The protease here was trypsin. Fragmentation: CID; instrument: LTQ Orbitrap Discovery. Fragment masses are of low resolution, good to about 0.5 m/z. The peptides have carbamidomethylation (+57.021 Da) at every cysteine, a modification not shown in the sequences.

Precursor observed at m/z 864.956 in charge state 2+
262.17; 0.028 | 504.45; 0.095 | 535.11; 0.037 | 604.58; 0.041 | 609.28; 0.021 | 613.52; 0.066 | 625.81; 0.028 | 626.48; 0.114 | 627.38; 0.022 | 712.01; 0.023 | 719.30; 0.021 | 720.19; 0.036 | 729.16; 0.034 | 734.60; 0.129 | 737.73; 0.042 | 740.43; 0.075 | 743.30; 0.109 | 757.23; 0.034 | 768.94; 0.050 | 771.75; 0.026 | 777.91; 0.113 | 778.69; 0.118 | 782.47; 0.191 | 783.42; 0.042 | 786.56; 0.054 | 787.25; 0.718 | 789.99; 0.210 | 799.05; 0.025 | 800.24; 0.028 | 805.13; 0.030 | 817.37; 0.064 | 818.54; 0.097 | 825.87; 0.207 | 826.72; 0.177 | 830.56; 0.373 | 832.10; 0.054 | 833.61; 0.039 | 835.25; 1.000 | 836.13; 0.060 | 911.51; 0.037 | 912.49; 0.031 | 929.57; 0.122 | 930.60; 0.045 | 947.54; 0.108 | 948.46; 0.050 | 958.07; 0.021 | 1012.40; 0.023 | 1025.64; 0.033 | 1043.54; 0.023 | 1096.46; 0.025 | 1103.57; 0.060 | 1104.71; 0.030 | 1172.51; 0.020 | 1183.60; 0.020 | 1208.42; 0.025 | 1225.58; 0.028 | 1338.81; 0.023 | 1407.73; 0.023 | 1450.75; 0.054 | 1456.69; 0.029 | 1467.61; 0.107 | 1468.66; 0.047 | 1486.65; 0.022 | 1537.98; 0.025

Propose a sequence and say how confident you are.
VRQLERENAELESR - 0.99

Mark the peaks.
- 782.47: b6
- 734.60: b12++
- 929.57: y8-H2O
- 626.48: b5
- 777.91: b13++
- 947.54: y8
- 1467.61: b12
- 818.54: y7
- 504.45: y4
- 1103.57: y9
- 1450.75: b12-NH3
- 948.46: y8 iso1
- 1468.66: b12 iso1
- 783.42: b6 iso1
- 911.51: b7
- 1025.64: b8
- 1104.71: y9 iso1
- 1456.69: y12-NH3
- 1225.58: b10
- 262.17: y2
- 1537.98: b13-NH3
- 1338.81: b11
- 627.38: b5 iso1
- 609.28: b5-NH3